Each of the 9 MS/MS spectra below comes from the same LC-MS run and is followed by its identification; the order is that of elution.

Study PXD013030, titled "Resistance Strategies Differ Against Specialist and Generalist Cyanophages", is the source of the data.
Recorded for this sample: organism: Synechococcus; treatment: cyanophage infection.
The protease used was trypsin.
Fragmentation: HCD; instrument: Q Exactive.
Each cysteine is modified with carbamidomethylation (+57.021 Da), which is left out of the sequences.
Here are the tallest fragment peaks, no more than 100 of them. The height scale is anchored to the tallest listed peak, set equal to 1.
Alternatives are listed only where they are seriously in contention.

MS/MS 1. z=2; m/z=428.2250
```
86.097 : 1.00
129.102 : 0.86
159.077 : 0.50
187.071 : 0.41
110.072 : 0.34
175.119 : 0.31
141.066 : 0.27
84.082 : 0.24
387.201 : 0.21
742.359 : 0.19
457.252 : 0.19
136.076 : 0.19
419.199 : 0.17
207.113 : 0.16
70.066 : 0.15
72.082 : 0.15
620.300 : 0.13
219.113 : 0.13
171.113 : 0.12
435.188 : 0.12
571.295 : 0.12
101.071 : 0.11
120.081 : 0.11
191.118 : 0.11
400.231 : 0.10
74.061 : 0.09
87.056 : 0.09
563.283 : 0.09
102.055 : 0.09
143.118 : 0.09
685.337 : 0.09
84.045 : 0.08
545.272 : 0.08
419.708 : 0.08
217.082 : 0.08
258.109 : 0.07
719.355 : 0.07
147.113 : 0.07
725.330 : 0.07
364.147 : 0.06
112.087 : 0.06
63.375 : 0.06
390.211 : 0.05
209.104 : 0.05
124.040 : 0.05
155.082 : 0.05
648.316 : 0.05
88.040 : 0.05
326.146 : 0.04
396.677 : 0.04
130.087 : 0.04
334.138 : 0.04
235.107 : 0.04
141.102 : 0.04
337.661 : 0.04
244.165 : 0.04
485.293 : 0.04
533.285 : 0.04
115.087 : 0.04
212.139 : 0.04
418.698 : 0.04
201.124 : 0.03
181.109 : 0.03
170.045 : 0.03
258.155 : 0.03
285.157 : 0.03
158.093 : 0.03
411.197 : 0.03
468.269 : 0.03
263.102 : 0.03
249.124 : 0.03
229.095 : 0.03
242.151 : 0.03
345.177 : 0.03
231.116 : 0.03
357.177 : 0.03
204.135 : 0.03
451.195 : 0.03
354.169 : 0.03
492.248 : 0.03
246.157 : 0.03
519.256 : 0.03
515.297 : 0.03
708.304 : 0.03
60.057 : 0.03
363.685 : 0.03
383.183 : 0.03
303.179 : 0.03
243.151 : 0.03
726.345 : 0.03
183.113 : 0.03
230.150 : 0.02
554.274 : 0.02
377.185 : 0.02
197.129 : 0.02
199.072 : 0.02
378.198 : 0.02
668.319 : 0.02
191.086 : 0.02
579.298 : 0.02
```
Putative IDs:
#1 LGNNGPQR, probability 99%
Fragment matches: 86.097 [L/I immonium], 175.119 [y1], 742.359 [y7], 457.252 [y4], 70.066 [P immonium], 171.113 [b2], 571.295 [y5], 101.071 [Q immonium], 400.231 [y3], 87.056 [N immonium], 143.118 [a2], 685.337 [y6], 84.045 [Q-NH3 immonium], 419.708 [p-NH3²⁺], 725.330 [y7-NH3], 112.087 [R-NH3 immonium], 285.157 [b3], 158.093 [y1-NH3], 303.179 [y2], 554.274 [y5-NH3]

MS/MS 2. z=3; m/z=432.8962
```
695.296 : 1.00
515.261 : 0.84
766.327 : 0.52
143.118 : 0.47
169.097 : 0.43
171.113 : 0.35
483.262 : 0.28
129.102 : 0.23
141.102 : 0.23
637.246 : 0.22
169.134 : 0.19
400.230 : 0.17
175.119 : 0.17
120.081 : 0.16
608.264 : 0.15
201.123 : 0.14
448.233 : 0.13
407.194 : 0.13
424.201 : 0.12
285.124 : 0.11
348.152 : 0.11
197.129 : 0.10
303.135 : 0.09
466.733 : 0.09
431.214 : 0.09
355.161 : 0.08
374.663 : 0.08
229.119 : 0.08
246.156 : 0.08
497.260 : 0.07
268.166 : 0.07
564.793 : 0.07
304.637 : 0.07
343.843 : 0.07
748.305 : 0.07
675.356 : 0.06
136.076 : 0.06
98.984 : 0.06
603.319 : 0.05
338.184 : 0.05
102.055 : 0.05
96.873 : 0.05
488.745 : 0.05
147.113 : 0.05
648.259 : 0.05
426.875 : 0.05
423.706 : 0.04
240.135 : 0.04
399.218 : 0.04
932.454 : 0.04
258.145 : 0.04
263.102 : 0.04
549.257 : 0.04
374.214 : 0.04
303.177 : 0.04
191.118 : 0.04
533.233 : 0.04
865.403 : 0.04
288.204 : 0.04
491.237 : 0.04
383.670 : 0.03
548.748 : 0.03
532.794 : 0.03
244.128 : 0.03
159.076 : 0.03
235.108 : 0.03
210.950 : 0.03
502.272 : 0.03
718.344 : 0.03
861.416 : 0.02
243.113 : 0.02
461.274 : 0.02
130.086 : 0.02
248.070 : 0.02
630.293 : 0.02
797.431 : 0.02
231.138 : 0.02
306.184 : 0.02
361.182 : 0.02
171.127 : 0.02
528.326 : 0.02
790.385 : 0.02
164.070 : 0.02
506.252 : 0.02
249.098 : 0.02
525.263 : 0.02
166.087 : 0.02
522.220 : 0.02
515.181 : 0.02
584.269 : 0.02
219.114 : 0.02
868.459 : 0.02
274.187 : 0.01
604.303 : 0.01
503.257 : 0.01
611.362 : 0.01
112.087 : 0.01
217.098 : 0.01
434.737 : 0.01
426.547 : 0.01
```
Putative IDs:
#1 APVPAADM[+15.9949]KPGAR, probability 99%
Fragment matches: 515.261 [y10²⁺], 169.097 [b2], 483.262 [y10-CH4SO²⁺], 141.102 [a2], 400.230 [y4], 175.119 [y1], 466.733 [y9²⁺], 431.214 [y8²⁺], 355.161 [internal PAAD], 246.156 [y2], 268.166 [b3], 564.793 [y11²⁺], 343.843 [y10³⁺], 675.356 [y6], 338.184 [y6²⁺], 488.745 [b10-H2O²⁺], 240.135 [internal PAA], 399.218 [y8-CH4SO²⁺], 932.454 [y9], 303.177 [y3], 532.794 [y11-CH4SO²⁺], 861.416 [y8], 630.293 [internal PAADM[+15.9949]K], 797.431 [y8-CH4SO], 306.184 [y6-CH4SO²⁺], 528.326 [y5], 790.385 [y7], 506.252 [y10-H2O²⁺], 868.459 [y9-CH4SO], 604.303 [b7-H2O], 611.362 [y6-CH4SO], 112.087 [R-NH3 immonium], 434.737 [y9-CH4SO²⁺]

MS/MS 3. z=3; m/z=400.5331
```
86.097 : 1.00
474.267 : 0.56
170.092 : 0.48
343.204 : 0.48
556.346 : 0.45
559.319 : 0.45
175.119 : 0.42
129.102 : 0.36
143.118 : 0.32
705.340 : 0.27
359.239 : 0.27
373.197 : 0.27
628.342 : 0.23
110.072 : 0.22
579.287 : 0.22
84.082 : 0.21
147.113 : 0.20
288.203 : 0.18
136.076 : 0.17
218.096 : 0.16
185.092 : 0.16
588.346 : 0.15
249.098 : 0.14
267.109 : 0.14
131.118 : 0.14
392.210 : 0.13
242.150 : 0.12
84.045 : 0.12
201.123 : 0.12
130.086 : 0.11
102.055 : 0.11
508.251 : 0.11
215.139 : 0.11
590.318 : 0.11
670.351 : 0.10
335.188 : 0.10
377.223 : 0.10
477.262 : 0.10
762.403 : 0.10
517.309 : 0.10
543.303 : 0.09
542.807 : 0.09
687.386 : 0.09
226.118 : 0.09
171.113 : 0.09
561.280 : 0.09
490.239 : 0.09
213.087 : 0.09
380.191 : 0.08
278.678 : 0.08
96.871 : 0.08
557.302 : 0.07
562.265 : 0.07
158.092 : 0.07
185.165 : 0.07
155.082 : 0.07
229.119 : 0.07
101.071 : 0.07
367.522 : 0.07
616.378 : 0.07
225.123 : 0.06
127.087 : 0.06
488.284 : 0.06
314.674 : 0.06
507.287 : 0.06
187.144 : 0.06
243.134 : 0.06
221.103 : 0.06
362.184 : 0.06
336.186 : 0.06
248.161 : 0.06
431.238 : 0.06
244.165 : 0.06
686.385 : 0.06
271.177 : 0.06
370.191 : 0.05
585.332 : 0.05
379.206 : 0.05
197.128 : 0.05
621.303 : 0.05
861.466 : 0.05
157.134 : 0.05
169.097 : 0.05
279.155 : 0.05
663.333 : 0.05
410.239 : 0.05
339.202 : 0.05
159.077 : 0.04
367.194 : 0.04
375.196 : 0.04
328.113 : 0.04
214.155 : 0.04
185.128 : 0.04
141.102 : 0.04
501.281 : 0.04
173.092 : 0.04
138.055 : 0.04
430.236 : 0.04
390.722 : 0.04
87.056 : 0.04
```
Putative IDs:
#1 EHLQAM[+15.9949]DALR, probability 99%
Fragment matches: 86.097 [L/I immonium], 474.267 [y4], 175.119 [y1], 359.239 [y3], 628.342 [y6-CH4SO], 110.072 [H immonium], 579.287 [b5], 288.203 [y2], 249.098 [b2-H2O], 267.109 [b2], 84.045 [E-H2O immonium], 102.055 [a1], 508.251 [b4], 561.280 [b5-H2O], 490.239 [b4-H2O], 380.191 [b3], 557.302 [y5-CH4SO], 562.265 [b5-NH3], 158.092 [y1-NH3], 101.071 [Q immonium], 362.184 [b3-H2O], 271.177 [y2-NH3], 379.206 [internal HLQ], 621.303 [y5]

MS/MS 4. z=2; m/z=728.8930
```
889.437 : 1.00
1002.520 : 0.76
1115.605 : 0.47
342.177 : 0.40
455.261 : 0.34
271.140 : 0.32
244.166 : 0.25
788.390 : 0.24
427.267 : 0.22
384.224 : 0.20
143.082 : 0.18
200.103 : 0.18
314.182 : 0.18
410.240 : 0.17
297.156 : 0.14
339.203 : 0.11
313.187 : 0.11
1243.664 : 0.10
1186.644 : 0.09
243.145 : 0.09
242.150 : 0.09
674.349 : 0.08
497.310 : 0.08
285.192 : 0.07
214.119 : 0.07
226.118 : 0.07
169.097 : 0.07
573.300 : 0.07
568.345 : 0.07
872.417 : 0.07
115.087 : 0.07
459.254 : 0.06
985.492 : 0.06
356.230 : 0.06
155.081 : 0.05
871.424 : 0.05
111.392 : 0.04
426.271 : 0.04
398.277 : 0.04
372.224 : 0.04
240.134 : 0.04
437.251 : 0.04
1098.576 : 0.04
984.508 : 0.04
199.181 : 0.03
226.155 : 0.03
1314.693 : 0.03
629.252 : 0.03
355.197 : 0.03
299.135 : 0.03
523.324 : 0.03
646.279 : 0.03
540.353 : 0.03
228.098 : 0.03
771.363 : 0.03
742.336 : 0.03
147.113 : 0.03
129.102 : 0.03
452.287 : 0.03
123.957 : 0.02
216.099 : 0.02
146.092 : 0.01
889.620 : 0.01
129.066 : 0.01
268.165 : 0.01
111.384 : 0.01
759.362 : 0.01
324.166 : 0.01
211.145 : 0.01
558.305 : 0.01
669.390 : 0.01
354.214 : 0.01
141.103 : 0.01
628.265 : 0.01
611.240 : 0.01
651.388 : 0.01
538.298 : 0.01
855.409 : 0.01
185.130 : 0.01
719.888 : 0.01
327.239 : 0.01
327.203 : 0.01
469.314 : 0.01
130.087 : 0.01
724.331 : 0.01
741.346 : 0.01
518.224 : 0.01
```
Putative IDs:
#1 AAAGALITNTNSQPK, probability 99%
Fragment matches: 889.437 [y8], 1002.520 [y9], 1115.605 [y10], 342.177 [b5], 455.261 [b6], 271.140 [b4], 244.166 [y2], 788.390 [y7], 427.267 [a6], 143.082 [b2], 200.103 [internal AAG], 314.182 [a5], 313.187 [internal AGAL], 1243.664 [y12], 1186.644 [y11], 243.145 [a4], 242.150 [internal GAL], 674.349 [y6], 214.119 [b3], 226.118 [internal QP], 573.300 [y5], 568.345 [b7], 872.417 [y8-NH3], 115.087 [a2], 459.254 [y4], 985.492 [y9-NH3], 871.424 [y8-H2O], 372.224 [y3], 437.251 [b6-H2O], 1098.576 [y10-NH3], 984.508 [y9-H2O], 226.155 [y2-H2O], 1314.693 [y13], 355.197 [y3-NH3], 540.353 [a7], 771.363 [y7-NH3], 147.113 [y1], 129.102 [y1-H2O], 216.099 [internal TN], 129.066 [internal AG], 324.166 [b5-H2O], 558.305 [y10²⁺], 669.390 [b8], 354.214 [y3-H2O], 651.388 [b8-H2O], 185.130 [internal AL], 719.888 [p-H2O²⁺], 130.087 [y1-NH3]

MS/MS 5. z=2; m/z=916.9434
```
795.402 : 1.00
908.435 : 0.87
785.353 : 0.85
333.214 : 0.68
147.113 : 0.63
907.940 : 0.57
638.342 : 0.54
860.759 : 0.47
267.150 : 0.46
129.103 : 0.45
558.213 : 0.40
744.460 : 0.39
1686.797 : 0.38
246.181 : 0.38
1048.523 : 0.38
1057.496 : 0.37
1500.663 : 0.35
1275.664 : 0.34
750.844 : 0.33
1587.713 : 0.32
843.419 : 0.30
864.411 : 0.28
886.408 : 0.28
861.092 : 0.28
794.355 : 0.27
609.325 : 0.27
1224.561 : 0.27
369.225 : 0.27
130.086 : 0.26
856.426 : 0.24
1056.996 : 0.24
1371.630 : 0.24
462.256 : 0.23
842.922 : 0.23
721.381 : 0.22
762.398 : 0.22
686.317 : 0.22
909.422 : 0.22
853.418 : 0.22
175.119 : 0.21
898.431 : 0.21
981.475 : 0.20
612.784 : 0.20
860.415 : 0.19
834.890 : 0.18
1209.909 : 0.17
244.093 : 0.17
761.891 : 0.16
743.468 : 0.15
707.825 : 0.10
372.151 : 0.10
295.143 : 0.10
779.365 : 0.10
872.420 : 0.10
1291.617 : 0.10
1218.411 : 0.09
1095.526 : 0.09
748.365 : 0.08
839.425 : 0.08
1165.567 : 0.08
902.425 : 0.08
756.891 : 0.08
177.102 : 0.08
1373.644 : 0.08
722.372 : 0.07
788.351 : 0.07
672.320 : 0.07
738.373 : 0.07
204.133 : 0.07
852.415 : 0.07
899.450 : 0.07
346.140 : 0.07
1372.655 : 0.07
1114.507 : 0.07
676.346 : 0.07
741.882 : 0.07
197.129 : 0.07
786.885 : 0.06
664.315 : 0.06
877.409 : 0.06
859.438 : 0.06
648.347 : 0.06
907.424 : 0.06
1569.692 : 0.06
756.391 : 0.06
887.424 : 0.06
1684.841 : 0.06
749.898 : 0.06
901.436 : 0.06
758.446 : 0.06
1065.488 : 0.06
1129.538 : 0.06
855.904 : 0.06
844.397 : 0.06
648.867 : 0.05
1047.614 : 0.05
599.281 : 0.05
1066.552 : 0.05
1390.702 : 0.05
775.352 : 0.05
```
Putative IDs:
#1 AGDQADARPVNEFESVK, probability 99%
Fragment matches: 795.402 [y14²⁺], 908.435 [p-NH3²⁺], 785.353 [b8], 333.214 [y3], 147.113 [y1], 907.940 [p-H2O²⁺], 638.342 [y11²⁺], 129.103 [y1-H2O], 558.213 [b6], 246.181 [y2], 1048.523 [y9], 1500.663 [b14], 1275.664 [y11], 750.844 [b14²⁺], 1587.713 [b15], 794.355 [b15²⁺], 609.325 [y5], 1224.561 [b12], 130.086 [y1-NH3], 1371.630 [b13], 462.256 [y4], 686.317 [b13²⁺], 981.475 [b10], 612.784 [b12²⁺], 834.890 [b16-H2O²⁺], 244.093 [b3], 372.151 [b4], 872.420 [y16-H2O²⁺], 1095.526 [b11], 722.372 [y13-H2O²⁺], 738.373 [y6], 852.415 [y7], 197.129 [internal PV], 786.885 [y14-NH3²⁺], 1569.692 [b15-H2O], 844.397 [y15-NH3²⁺], 1390.702 [y12]

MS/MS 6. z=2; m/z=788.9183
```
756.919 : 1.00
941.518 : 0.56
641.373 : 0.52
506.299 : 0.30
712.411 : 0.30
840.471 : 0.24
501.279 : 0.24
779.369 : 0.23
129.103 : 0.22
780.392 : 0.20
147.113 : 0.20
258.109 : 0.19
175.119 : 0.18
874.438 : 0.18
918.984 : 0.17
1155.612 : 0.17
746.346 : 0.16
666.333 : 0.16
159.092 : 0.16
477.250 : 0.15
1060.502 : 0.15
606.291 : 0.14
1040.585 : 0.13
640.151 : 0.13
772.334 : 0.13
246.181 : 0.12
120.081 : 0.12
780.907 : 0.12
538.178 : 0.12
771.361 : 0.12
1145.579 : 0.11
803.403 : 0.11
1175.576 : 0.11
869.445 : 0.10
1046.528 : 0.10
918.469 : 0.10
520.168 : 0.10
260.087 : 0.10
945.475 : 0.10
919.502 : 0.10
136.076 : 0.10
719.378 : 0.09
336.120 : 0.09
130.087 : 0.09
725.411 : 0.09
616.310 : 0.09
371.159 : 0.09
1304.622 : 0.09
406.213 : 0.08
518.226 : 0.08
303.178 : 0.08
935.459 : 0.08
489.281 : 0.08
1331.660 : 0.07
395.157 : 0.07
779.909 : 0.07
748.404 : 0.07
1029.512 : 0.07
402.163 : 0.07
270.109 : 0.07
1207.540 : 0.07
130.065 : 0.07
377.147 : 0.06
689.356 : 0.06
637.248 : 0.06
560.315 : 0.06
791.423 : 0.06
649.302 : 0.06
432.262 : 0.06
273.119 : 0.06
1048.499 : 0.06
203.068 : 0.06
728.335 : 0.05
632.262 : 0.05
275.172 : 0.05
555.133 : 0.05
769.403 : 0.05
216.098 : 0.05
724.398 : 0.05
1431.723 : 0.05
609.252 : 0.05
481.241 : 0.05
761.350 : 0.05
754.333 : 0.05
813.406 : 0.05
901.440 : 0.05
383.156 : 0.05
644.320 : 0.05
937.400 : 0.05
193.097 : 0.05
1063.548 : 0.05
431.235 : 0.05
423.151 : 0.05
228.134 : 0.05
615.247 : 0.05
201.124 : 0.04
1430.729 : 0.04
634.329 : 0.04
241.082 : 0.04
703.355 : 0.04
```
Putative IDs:
#1 RSQLAM[+15.9949]VQTNWVK, probability 90%
Fragment matches: 756.919 [p-CH4SO²⁺], 129.103 [y1-H2O], 147.113 [y1], 666.333 [b11²⁺], 159.092 [W immonium], 246.181 [y2], 1145.579 [b10], 130.087 [y1-NH3], 1331.660 [b11], 779.909 [p-H2O²⁺], 432.262 [y3], 1431.723 [b12 13C], 1430.729 [b12], 703.355 [b6]

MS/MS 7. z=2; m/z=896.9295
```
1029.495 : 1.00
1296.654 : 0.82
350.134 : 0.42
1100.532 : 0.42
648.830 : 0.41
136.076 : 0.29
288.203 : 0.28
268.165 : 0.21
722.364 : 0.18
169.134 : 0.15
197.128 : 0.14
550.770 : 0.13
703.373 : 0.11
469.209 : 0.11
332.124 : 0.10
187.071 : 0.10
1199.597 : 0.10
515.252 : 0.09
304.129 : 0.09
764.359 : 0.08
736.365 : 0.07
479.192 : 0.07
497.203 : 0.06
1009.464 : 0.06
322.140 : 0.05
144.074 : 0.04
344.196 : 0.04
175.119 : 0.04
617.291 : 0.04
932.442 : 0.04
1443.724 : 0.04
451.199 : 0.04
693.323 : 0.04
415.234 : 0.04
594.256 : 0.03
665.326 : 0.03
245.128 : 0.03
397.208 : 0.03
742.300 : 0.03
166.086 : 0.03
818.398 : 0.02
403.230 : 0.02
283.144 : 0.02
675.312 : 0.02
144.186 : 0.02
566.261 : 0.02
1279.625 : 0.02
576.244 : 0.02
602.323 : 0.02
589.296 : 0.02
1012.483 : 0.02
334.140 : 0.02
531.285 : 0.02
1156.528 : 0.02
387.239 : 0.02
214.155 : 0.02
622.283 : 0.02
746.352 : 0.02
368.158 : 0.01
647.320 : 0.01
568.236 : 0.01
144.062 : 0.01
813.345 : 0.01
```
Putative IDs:
#1 EGYFPVAPNDTAQDIR, probability 99%
Fragment matches: 1029.495 [y9], 1296.654 [y12], 350.134 [b3], 1100.532 [y10], 648.830 [y12²⁺], 136.076 [Y immonium], 288.203 [y2], 268.165 [internal PVA], 722.364 [y13²⁺], 169.134 [internal PV-CO], 197.128 [internal PV], 550.770 [y10²⁺], 703.373 [y6], 469.209 [a4], 332.124 [b3-H2O], 187.071 [b2], 1199.597 [y11], 515.252 [y9²⁺], 764.359 [b7], 736.365 [a7], 479.192 [b4-H2O], 497.203 [b4], 322.140 [a3], 344.196 [internal FPV], 175.119 [y1], 932.442 [y8], 1443.724 [y13], 693.323 [b6], 415.234 [internal FPVA], 594.256 [b5], 665.326 [a6], 245.128 [internal FP], 818.398 [y7], 403.230 [y3], 675.312 [b6-H2O], 566.261 [a5], 1279.625 [y12-NH3], 576.244 [b5-H2O], 602.323 [y5], 531.285 [y4], 746.352 [b7-H2O], 368.158 [internal GYF]

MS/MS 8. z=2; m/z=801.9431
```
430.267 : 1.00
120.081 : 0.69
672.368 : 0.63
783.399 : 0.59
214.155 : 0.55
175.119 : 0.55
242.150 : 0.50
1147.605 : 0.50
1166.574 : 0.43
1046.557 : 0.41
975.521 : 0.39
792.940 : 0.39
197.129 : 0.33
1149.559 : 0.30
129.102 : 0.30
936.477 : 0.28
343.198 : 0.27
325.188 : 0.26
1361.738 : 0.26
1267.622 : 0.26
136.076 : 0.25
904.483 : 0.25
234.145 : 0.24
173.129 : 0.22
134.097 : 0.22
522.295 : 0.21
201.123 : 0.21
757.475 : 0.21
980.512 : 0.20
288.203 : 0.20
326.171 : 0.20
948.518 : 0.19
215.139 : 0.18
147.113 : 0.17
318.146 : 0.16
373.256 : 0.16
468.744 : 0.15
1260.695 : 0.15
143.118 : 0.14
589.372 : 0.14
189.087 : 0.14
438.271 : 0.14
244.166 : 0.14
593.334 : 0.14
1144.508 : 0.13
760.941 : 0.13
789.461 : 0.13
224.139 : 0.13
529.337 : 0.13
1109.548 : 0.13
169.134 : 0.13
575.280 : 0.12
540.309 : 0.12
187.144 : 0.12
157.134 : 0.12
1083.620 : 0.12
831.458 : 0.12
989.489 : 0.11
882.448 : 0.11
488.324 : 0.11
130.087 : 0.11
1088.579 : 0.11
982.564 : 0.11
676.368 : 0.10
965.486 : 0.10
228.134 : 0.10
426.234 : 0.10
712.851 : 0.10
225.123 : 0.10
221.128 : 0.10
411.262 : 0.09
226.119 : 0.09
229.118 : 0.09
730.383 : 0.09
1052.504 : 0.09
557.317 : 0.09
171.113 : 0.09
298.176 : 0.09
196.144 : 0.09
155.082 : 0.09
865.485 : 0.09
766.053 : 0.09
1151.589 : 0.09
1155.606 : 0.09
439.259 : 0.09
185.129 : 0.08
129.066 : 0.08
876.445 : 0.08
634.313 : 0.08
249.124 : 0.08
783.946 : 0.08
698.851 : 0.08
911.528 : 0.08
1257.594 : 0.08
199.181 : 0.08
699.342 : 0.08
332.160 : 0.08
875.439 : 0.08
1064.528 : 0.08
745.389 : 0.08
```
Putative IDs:
#1 QLTLTAADLM[+15.9949]VPVSK, probability 99%
Fragment matches: 430.267 [y4], 672.368 [y13-H2O²⁺], 214.155 [a2], 242.150 [b2], 1147.605 [y11], 1046.557 [y10], 975.521 [y9], 792.940 [p-H2O²⁺], 129.102 [y1-H2O], 343.198 [b3], 325.188 [b3-H2O], 1361.738 [y13], 904.483 [y8], 234.145 [y2], 326.171 [b3-NH3], 147.113 [y1], 1260.695 [y12], 438.271 [b4-H2O], 789.461 [y7], 224.139 [b2-H2O], 529.337 [y5], 540.309 [b5-NH3], 130.087 [y1-NH3], 982.564 [y10-CH4SO], 676.368 [y6], 225.123 [b2-NH3], 1155.606 [b11-H2O], 439.259 [b4-NH3]
Further peaks fit a co-eluting peptide: LANAHDFIM[+15.9949]DLPSGYSTPVGER [z=3] - 175.119 [y1], 185.129 [b2], 745.389 [y7], 882.448 [b8], 1052.504 [y10], 1144.508 [b10], 1149.559 [y11], 1257.594 [b11]

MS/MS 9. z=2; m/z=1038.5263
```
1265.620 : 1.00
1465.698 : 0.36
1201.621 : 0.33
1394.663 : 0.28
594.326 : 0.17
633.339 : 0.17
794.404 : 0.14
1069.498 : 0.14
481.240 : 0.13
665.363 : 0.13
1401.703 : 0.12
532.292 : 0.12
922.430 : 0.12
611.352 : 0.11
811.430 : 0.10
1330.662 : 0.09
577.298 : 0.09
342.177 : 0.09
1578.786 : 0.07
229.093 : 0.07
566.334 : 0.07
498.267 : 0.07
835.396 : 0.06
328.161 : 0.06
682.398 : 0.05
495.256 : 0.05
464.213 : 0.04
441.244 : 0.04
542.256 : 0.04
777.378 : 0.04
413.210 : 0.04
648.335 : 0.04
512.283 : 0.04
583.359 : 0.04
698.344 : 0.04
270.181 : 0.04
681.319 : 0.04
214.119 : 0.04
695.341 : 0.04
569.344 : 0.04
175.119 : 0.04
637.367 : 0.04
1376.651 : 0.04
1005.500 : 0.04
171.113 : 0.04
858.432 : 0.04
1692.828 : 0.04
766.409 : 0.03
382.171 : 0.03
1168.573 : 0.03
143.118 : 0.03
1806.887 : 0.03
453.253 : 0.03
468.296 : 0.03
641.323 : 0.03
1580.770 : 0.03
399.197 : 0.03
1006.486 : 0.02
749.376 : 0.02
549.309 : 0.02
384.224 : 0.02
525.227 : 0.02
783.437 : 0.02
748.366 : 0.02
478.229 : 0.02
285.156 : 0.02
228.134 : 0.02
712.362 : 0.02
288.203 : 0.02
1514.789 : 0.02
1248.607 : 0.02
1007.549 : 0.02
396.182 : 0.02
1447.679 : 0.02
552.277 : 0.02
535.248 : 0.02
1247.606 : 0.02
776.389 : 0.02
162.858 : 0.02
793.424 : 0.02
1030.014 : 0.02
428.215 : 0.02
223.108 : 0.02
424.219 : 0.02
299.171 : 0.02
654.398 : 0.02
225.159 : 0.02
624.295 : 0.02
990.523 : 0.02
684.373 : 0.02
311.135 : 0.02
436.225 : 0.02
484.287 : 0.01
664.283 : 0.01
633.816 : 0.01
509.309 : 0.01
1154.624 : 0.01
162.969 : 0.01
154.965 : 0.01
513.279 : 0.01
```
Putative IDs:
#1 GIVNNLAEPVFSSDTPM[+15.9949]IR, probability 99%
Fragment matches: 1265.620 [y11], 1465.698 [y13], 1201.621 [y11-CH4SO], 1394.663 [y12], 594.326 [b6-NH3], 633.339 [y5], 794.404 [b8-NH3], 1069.498 [y9], 481.240 [b5-NH3], 665.363 [b7-NH3], 1401.703 [y13-CH4SO], 532.292 [y4], 922.430 [y8], 611.352 [b6], 811.430 [b8], 1330.662 [y12-CH4SO], 342.177 [internal NNL], 1578.786 [y14], 229.093 [internal NN], 498.267 [b5], 835.396 [y7], 328.161 [internal VNN], 441.244 [internal IVNN], 583.359 [a6], 270.181 [b3], 214.119 [internal VN], 569.344 [y5-CH4SO], 175.119 [y1], 1376.651 [y12-H2O], 1005.500 [y9-CH4SO], 171.113 [b2], 858.432 [y8-CH4SO], 1692.828 [y15], 1168.573 [y10], 143.118 [a2], 468.296 [y4-CH4SO], 384.224 [b4], 783.437 [a8], 748.366 [y6], 228.134 [internal NL], 288.203 [y2], 1514.789 [y14-CH4SO], 1248.607 [y11-H2O 13C], 1007.549 [b10], 1447.679 [y13-H2O], 535.248 [y9²⁺], 1247.606 [y11-H2O], 793.424 [b8-H2O], 1030.014 [p-NH3²⁺], 428.215 [internal NLAE], 299.171 [internal NLA], 990.523 [b10-NH3], 684.373 [y6-CH4SO], 1154.624 [b11]